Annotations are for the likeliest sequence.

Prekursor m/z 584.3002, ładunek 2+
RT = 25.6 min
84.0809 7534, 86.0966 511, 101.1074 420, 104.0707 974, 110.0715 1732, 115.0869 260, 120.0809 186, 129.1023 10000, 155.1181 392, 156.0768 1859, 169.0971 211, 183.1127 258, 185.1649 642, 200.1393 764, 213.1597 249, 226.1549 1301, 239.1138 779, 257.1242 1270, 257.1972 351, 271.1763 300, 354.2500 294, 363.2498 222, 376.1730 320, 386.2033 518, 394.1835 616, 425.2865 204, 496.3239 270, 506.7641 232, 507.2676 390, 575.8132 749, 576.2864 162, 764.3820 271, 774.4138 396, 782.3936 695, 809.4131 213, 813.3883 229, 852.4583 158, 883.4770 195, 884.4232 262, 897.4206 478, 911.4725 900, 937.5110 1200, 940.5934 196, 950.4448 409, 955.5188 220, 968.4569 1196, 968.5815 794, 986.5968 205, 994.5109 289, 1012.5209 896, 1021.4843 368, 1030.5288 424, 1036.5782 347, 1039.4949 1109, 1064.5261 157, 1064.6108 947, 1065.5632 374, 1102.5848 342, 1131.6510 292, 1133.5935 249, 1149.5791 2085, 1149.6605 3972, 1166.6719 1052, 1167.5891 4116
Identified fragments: 84.0809: Imm-K-NH3; 86.0966: Imm-L/I; 101.1074: a_1; 110.0715: Imm-H; 120.0809: Imm-F; 156.0768: y_1; 183.1127: b_2-NH3; 200.1393: b_2; 239.1138: y_2-H2O; 257.1242: y_2; 271.1763: b_3; 376.1730: y_3-H2O; 386.2033: b_4; 394.1835: y_3; 506.7641: b_9(2+); 507.2676: y_4; 764.3820: y_6-H2O; 774.4138: b_7; 782.3936: y_6; 883.4770: a_8; 897.4206: y_7; 911.4725: b_8; 950.4448: y_8-H2O; 968.4569: y_8; 994.5109: b_9-H2O; 1012.5209: b_9; 1021.4843: y_9-H2O; 1039.4949: y_9; 1167.5891: precursor
Putative peptide: KAADFQLHTH - firm, 99%
Mods: none | Molecular formula: C52H78N16O15 | Error: +2.2 ppm | Bond coverage: 8 of 9 | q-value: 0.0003 | Protein: Non-selective voltage-gated ion channel VDAC3 (VDAC3, Q9Y277) | Residues: 174-183 | Protein's organism: Homo sapiens | Precursor neutral mass: 1166.586 Da

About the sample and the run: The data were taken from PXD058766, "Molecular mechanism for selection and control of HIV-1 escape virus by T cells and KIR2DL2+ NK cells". The study covers Homo sapiens and Human immunodeficiency virus 1. Sample details: strain: CD4.221-C*12:02; material: B lymphoblastoid cells; treatment: HIV-1 NL4-3 PolV472A infection; genotype: virus Pol V472A mutant; time: 3 days post infection; extract: HLA class I peptides (W6/32 immunoprecipitation); fraction: even fraction pool. Note that the peptides were measured with no protease digestion. The mass spectrometer was Q Exactive HF.